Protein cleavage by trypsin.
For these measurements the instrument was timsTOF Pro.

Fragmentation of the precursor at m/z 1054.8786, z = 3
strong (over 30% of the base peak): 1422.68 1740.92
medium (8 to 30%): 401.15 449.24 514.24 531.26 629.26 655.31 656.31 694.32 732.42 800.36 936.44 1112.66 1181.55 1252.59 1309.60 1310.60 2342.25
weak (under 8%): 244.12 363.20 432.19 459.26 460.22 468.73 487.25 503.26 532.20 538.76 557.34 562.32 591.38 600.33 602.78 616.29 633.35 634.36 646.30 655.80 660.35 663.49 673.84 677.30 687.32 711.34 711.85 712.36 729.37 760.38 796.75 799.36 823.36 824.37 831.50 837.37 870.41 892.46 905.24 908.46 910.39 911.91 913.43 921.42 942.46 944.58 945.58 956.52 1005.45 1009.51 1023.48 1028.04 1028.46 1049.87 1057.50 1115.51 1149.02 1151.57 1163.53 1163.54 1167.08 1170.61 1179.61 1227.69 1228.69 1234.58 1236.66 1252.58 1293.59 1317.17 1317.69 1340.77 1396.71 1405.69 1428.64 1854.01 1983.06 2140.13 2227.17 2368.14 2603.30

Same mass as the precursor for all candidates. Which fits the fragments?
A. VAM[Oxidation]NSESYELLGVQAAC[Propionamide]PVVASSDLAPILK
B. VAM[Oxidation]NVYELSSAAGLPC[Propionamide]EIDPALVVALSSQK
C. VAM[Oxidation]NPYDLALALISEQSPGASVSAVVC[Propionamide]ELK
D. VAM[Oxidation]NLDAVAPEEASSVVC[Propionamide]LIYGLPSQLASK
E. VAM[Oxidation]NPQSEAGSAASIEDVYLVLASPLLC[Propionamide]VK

Option B, VAM[Oxidation]NVYELSSAAGLPC[Propionamide]EIDPALVVALSSQK. The counts of b and y ions that match are 3 for A, 24 for B, 2 for C, 2 for D and 3 for E.

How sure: near certain
Matched peaks: 401.15 is int. PC[Propionamide]E | 432.19 is b4 | 449.24 is y4 | 503.26 is a5 | 514.24 is b5-NH3 | 531.26 is b5 | 562.32 is y5 | 629.26 is int. PC[Propionamide]EID | 633.35 is y6 | 677.30 is b6-NH3 | 694.32 is b6 | 732.42 is y7 | 823.36 is b7 | 831.50 is y8 | 908.46 is a8 | 936.44 is b8 | 944.58 is y9 | 1005.45 is b9-H2O | 1023.48 is b9 | 1112.66 is y11 | 1163.54 is b11-H2O | 1170.61 is y23^2+ | 1181.55 is b11 | 1227.69 is y12 | 1234.58 is b12-H2O | 1252.59 is b12 | 1309.60 is b13 | 1340.77 is y13 | 1405.69 is b14-NH3 | 1422.68 is b14 | 1740.92 is y16 | 1854.01 is y17 | 2140.13 is y21 | 2227.17 is y22